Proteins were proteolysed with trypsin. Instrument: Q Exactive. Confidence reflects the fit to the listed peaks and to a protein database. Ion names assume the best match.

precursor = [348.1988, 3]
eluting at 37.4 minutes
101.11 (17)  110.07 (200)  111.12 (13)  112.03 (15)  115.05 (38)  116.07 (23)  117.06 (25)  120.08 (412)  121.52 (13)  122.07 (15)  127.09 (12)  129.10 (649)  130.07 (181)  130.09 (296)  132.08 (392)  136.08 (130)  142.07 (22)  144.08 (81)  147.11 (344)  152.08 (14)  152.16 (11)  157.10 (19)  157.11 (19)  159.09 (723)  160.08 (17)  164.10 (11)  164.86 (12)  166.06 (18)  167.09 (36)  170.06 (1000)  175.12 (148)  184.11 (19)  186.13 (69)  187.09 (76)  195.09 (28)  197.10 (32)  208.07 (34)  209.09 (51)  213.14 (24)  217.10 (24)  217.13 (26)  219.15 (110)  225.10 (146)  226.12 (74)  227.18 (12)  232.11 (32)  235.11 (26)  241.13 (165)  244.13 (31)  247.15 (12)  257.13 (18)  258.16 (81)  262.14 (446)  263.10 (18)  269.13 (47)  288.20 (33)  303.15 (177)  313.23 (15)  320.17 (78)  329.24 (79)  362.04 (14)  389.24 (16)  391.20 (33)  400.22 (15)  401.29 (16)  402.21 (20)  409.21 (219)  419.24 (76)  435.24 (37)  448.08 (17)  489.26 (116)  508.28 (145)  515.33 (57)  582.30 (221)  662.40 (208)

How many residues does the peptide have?
Length: 9 residues.

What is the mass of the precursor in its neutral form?
The value is 1041.575 Da, the product of (m/z − 1.00728) and 3.

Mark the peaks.
110.07 → immonium H
120.08 → immonium F
129.10 → a2+
157.10 → b2+
157.11 → y1-H2O+
175.12 → y1+
226.12 → b3-H2O+
244.13 → b3+
288.20 → y2+
401.29 → y3+
435.24 → y7-NH3++
515.33 → y4+
662.40 → y5+

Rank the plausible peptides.
GVSHFNILR - firm

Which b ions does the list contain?
b2 and b3.